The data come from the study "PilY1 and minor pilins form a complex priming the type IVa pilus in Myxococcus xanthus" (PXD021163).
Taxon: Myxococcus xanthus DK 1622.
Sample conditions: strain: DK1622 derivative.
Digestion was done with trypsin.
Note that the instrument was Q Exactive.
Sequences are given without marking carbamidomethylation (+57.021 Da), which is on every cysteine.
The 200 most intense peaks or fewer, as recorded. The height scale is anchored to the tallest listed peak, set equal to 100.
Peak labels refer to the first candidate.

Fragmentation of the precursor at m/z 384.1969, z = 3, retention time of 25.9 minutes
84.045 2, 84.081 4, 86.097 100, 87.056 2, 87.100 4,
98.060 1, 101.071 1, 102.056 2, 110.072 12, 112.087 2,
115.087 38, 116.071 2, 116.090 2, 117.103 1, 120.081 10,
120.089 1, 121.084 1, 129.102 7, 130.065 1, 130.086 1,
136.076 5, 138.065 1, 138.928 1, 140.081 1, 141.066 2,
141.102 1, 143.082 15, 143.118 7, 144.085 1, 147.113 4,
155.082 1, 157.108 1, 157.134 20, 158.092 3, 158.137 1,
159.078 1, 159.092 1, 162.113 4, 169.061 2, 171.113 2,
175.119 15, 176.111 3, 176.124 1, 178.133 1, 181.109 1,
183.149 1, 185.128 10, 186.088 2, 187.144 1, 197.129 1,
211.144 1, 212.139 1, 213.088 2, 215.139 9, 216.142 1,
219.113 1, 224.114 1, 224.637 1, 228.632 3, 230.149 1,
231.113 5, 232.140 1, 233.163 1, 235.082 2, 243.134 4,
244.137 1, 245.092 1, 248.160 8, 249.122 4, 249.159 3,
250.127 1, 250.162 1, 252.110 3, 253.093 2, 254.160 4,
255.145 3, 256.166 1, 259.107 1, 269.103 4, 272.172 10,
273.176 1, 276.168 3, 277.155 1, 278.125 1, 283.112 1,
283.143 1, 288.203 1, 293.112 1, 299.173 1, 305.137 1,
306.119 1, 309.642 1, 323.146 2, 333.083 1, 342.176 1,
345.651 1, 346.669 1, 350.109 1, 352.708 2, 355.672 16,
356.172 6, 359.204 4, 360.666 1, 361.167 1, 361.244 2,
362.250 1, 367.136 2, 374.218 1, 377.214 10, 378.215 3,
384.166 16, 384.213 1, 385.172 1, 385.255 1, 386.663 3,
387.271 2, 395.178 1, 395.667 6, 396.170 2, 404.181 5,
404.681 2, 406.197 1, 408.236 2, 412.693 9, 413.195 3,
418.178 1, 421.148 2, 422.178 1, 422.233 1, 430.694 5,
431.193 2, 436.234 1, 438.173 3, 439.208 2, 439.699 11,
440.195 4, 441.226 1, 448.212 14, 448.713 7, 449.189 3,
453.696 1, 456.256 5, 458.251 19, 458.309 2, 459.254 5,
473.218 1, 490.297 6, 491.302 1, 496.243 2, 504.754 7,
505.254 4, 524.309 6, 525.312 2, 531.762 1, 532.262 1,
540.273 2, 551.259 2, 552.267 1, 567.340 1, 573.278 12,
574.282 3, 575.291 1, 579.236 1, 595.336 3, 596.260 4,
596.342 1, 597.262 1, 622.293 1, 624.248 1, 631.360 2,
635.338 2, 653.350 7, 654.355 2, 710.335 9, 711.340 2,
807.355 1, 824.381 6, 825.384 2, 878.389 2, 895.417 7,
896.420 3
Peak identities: y1 +R 175.119, y2 +P 272.172, y3 +W 458.251, y4 +D 573.278, y5 +H 710.335, y5^2+ 355.672, y6 +N 824.381, y6^2+ 412.693, y7 +A 895.417, y7^2+ 448.212, y8^2+ +I 504.754, y9^2+ +A 540.273, b2 +AA 143.082, b3 +I 256.166, y1-H2O 157.108, y1-NH3 158.092, y2-H2O 254.160, y2-NH3 255.145, y3-NH3 441.226, y5-H2O^2+ 346.669, y6-NH3 807.355, y6-NH3^2+ 404.181, y7-NH3 878.389, y7-H2O^2+ 439.208, y7-NH3^2+ 439.699, y8-NH3^2+ 496.243, y9-NH3^2+ 531.762, a2 115.087, int. AI-CO 157.134, int. AI 185.128, int. AN 186.088, int. NH-CO 224.114, int. NH 252.110, int. HD 253.093, int. IAN 299.173, int. ANH 323.146, int. NHD 367.136, int. IANH 436.234, int. ANHD 438.173, imm(L/I) 86.097, imm(N) 87.056, imm(H) 110.072, imm(R-NH3) 112.087, imm(W) 159.092, imm(L/I) M+1 87.100, a2 M+1 116.090, b2 M+1 144.085, int. AI-CO M+1 158.137, y1 M+1 176.124, y2 M+1 273.176, y5^2+ M+1 356.172, y6-NH3^2+ M+1 404.681, y6^2+ M+1 413.195, y7^2+ M+1 448.713, y3 M+1 459.254, y8^2+ M+1 505.254, y9-NH3^2+ M+1 532.262, y4 M+1 574.282, y4 M+2 575.291, y5 M+1 711.340, y6 M+1 825.384, y7 M+1 896.420
Rank 1: AAIANHDWPR (prob. 99%)
Elemental formula: C51H75N17O14 | Error: +0.8 ppm | Bond coverage: 9 of 9 | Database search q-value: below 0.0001 | Taxon: Myxococcus xanthus | Observed mass: 1149.569 Da | Stretches of unproven order: none